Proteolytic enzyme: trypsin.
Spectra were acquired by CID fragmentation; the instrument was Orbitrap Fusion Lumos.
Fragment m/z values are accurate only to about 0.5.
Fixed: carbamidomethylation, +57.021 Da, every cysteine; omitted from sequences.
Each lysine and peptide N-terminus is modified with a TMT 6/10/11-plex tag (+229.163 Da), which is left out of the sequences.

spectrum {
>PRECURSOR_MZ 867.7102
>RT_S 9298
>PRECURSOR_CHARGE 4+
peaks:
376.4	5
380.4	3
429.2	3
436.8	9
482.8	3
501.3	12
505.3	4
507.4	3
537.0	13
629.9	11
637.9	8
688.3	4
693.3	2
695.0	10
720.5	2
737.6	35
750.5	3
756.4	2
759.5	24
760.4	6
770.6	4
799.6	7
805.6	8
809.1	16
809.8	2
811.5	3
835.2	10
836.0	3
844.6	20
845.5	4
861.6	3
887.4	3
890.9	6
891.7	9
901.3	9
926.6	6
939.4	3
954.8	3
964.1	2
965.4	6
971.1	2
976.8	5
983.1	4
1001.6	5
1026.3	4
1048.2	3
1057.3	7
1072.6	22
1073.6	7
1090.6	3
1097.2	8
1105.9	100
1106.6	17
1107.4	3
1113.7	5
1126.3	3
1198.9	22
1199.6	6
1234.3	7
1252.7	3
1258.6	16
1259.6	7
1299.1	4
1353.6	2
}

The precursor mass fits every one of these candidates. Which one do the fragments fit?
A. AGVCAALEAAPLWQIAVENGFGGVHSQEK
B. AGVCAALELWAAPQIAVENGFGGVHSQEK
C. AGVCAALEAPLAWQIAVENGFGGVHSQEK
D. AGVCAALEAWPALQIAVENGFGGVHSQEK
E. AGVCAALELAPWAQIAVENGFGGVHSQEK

Candidate D, AGVCAALEAWPALQIAVENGFGGVHSQEK. Series b and y, matched ions: 20 for A, 16 for B, 20 for C, 23 for D and 16 for E.

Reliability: very strong
Peaks accounted for: {"y1": 376.4, "y2": 505.3, "y4": 720.5, "y11++": 695.0, "y13++": 809.1, "y14++": 844.6, "y15++": 901.3, "y18++": 1057.3, "y19++": 1105.9, "y19+++": 737.6, "y20++": 1198.9, "y21++": 1234.3, "b5": 688.3, "b6": 759.5, "b7++": 436.8, "b8": 1001.6, "b8++": 501.3, "b9": 1072.6, "b9++": 537.0, "b10": 1258.6, "b10++": 629.9, "b16++": 926.6, "b20++": 1126.3, "b6 M+1": 760.4, "b9 M+1": 1073.6, "b10 M+1": 1259.6}